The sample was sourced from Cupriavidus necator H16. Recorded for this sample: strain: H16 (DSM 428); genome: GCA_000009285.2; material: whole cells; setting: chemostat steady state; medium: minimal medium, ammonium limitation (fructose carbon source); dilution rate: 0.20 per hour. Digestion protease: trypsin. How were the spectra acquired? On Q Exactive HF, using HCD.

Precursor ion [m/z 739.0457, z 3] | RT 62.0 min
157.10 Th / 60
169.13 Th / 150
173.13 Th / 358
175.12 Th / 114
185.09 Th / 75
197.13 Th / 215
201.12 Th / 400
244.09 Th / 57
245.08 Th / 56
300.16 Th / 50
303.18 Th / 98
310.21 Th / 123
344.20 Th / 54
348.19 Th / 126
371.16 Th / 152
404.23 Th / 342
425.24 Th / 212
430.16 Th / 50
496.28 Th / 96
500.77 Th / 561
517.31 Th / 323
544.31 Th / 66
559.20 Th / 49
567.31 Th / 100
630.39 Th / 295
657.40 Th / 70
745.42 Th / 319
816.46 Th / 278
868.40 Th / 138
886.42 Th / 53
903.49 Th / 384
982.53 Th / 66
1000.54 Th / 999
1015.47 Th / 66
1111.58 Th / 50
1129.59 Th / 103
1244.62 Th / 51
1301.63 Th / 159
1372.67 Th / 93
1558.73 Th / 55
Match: SLFPVIDAAGDEPSADLLTQR (50%) / SIFPVIDAAGDEPSADLLTQR (50%)
Ion assignments, taking the likeliest candidate:
* 157.10 = int(PS-28)
* 169.13 = int(PV-28)
* 173.13 = a2
* 175.12 = y1
* 185.09 = int(PS)
* 197.13 = int(PV)
* 201.12 = b2
* 244.09 = int(AGD)
* 245.08 = int(DE)
* 300.16 = int(IDA)
* 303.18 = y2
* 310.21 = int(PVI)
* 344.20 = int(FPV)
* 348.19 = b3
* 371.16 = int(PSAD)
* 404.23 = y3
* 425.24 = int(PVID)
* 496.28 = int(PVIDA)
* 500.77 = y9^2+
* 517.31 = y4
* 544.31 = b5
* 567.31 = int(PVIDAA)
* 630.39 = y5
* 657.40 = b6
* 745.42 = y6
* 816.46 = y7
* 903.49 = y8
* 982.53 = y9-18
* 1000.54 = y9
* 1111.58 = y10-18
* 1129.59 = y10
* 1244.62 = y11
* 1301.63 = y12
* 1372.67 = y13
* 1558.73 = y15